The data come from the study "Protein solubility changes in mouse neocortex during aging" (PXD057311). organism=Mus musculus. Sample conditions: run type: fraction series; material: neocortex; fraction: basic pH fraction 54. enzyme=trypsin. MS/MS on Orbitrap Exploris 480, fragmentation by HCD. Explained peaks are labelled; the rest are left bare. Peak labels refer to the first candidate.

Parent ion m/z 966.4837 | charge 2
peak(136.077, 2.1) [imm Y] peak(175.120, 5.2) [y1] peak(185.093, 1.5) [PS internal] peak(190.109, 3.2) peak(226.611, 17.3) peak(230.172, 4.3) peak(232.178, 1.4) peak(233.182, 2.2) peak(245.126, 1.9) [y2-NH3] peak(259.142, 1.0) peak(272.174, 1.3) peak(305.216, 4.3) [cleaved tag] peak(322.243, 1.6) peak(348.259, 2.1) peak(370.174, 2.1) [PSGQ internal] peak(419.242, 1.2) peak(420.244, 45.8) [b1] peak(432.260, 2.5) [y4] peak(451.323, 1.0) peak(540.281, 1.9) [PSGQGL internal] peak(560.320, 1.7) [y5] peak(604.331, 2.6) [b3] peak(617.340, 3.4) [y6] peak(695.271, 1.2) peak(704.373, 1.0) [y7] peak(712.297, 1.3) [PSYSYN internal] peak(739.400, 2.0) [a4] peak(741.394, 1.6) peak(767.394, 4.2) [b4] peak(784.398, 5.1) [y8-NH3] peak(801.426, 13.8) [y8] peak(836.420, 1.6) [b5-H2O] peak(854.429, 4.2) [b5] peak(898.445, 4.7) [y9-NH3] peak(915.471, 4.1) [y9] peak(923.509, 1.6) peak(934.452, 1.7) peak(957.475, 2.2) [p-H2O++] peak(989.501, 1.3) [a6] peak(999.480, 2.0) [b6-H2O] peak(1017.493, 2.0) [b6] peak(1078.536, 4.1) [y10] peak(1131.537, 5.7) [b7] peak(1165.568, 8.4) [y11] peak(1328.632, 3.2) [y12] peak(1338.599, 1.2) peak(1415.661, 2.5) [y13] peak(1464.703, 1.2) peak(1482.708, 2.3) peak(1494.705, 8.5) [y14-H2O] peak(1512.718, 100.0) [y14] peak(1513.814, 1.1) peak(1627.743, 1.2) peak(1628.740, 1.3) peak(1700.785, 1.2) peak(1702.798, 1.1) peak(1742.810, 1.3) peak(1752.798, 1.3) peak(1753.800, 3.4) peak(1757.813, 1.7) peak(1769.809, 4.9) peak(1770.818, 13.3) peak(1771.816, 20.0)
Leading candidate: [TMTpro]-DPSYSYNPSGQGLSR [99%]
Monoisotopic mass: 1930.9346 Da
Precursor mass error: +9.5 ppm
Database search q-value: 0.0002
Organism: Mus musculus
Measured neutral mass: 1930.953 Da
Residues whose order the peaks leave open: G12-S14